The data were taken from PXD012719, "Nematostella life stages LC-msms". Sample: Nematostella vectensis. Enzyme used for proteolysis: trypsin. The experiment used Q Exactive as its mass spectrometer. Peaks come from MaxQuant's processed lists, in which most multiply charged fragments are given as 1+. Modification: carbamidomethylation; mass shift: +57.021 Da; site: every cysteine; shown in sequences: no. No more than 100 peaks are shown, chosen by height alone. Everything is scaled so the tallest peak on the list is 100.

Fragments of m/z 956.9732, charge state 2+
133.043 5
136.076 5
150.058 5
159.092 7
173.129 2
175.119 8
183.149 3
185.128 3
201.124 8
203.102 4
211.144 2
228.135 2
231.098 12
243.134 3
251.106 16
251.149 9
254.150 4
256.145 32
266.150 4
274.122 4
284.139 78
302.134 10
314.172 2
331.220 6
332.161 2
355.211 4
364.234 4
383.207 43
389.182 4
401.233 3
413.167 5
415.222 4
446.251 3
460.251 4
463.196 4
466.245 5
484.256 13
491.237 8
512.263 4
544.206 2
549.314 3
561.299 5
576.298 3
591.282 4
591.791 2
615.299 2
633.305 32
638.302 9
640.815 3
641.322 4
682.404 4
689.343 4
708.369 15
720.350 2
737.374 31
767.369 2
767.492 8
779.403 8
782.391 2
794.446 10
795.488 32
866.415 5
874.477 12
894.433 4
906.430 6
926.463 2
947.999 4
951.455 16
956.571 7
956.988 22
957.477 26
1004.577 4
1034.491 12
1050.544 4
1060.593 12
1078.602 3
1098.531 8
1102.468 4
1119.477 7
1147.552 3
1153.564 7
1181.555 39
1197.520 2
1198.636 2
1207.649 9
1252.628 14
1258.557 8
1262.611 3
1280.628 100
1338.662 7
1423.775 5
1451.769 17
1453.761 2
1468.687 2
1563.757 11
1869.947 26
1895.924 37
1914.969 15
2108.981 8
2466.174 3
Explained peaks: y1 = 150.058; imm(W) = 159.092; a2 = 203.102; b2 = 231.098; y2 = 251.106; b3 = 302.134; internal EAL = 314.172; y3-H2O = 332.161; internal VPW = 383.207; b4 = 415.222; internal PWVT = 484.256; internal PQHQ = 491.237; internal HQFV = 512.263; b10(2+) = 591.282; y5-H2O = 615.299; y5 = 633.305; internal PQHQF = 638.302; b11(2+) = 640.815; b11(2+) 13C = 641.322; b12(2+) = 689.343; internal PQHQFV = 737.374; b8 = 906.430; b9 = 1034.491; a10 = 1153.564; b10 = 1181.555; a11 = 1252.628; b11-H2O = 1262.611; b11 = 1280.628; b13 = 1563.757
Peptide candidates:
* TEALEPQHQFVPWVTM	highly likely, 90%
PTMs: none; Protein's organism: Nematostella vectensis; Observed mass: 1911.932 Da; Peptide ends: one end was not made by the enzyme; Order taken from the database: T1-E2, E5-H8